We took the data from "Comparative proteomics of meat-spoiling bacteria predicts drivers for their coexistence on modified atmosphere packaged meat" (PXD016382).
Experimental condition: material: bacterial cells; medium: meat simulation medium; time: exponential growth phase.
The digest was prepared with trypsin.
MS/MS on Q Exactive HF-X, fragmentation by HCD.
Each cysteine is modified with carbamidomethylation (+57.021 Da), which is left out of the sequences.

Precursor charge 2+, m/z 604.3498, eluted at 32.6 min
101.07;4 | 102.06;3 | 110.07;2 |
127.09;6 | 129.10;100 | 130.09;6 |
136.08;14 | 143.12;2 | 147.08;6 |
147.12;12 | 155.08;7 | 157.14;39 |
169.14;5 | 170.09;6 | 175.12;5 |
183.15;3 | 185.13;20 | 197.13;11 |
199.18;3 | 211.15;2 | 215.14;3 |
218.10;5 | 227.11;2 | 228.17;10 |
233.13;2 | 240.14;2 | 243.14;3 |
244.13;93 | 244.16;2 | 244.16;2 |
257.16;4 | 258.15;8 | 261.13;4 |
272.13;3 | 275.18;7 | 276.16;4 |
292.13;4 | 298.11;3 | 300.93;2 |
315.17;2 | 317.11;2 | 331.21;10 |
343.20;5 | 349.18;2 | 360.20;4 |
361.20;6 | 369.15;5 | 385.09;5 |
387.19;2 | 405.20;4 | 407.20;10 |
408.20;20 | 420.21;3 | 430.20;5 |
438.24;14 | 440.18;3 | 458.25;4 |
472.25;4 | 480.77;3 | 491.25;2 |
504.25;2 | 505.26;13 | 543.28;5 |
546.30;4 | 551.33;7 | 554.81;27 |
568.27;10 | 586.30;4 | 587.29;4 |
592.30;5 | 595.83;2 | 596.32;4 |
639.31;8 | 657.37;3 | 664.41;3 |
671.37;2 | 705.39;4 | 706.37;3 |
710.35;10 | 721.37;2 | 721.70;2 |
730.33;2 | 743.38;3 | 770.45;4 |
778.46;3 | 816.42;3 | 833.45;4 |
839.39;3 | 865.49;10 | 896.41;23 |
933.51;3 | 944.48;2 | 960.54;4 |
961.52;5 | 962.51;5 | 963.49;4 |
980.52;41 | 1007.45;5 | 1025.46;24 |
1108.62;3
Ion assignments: 147.12 y(1); 275.18 y(2); 438.24 y(3); 551.33 y(4); 664.41 y(5); 778.46 y(6); 865.49 y(7); 980.52 y(8); 1108.62 y(9); 554.81 y(9) 2+; 228.17 b(2); 343.20 b(3); 657.37 b(6); 770.45 b(7); 933.51 b(8); 129.10 y(1)-H2O; 130.09 y(1)-NH3; 257.16 y(2)-H2O; 258.15 y(2)-NH3; 962.51 y(8)-H2O; 963.49 y(8)-NH3; 546.30 y(9)-NH3 2+; 211.15 b(2)-NH3; 458.25 b(8)-H2O 2+; 595.83 precursor-NH3 2+; 315.17 internal SNL; 317.11 internal DSN; 430.20 internal DSNL; 101.07 imm(Q); 136.08 imm(Y)
Best candidate: VKDSNLLYQK
Certainty: probable
Modifications: none | Monoisotopic mass: 1206.6608 Da | Backbone bonds with an ion: 9 of 9 | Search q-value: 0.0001 | Species: Carnobacterium maltaromaticum | Measured neutral mass: 1206.685 Da | Stretches of unproven order: none
Looks chimeric with: ALEGEAAYEEK [z=2] - 185.13 b(2); 276.16 y(2); 405.20 y(3); 568.27 y(4); 639.31 y(5); 710.35 y(6); 839.39 y(7); 896.41 y(8); 1025.46 y(9)